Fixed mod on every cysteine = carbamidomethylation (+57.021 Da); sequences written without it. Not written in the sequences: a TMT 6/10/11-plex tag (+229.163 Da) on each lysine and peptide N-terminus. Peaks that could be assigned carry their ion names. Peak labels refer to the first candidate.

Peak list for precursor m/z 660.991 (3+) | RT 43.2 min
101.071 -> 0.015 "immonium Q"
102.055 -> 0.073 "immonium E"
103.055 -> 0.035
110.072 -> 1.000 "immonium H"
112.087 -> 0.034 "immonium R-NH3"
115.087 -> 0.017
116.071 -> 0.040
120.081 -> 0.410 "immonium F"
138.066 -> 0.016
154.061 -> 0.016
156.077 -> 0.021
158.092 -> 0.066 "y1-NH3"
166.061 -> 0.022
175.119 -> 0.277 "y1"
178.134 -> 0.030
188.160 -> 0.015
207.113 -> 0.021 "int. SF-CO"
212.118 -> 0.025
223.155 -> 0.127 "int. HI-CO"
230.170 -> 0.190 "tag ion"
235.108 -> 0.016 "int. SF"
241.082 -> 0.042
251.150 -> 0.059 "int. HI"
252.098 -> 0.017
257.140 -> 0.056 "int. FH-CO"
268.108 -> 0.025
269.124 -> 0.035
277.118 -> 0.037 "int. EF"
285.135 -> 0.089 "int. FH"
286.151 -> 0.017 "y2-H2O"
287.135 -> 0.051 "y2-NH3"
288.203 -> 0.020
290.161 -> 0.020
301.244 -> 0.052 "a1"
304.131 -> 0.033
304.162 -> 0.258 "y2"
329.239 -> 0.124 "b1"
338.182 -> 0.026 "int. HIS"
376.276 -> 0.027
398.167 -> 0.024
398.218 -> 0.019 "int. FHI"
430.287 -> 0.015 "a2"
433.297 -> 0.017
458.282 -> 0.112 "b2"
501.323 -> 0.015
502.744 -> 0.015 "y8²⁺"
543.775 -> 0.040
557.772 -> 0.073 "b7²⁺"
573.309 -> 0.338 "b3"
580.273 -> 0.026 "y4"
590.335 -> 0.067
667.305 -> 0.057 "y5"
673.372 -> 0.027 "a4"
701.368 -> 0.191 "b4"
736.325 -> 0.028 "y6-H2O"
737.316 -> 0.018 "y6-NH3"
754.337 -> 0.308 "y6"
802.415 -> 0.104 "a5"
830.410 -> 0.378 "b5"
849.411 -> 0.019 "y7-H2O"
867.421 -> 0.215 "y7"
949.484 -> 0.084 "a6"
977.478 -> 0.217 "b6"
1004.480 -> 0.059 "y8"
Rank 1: VEDQEFHISSFEER
Probability correct: 0.99
Theoretical neutral mass: 1979.9428 Da
Matched intensity: 90%
Backbone bonds with an ion: 12 of 13
Protein: Titin (Ttn, A2ASS6)
Organism: Mus musculus
Observed mass: 1979.951 Da
Specificity: one end was not made by the enzyme
Residues the ladder does not order: F11-E12

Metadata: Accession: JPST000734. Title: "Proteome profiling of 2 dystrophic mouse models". The sample under study is from Mus musculus. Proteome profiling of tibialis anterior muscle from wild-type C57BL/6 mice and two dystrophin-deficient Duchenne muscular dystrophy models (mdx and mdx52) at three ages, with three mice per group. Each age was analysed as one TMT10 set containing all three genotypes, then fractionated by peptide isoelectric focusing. Experimental condition: strain: C57BL/6 background; material: tibialis anterior muscle; health: mixed: healthy and Duchenne muscular dystrophy models; time: 16 weeks of age; multiplexed genotypes: wild type, mdx, mdx52 (3 mice each); fraction: IEF fraction 29. Digestion was done with trypsin. Run on Q Exactive, fragmented with HCD.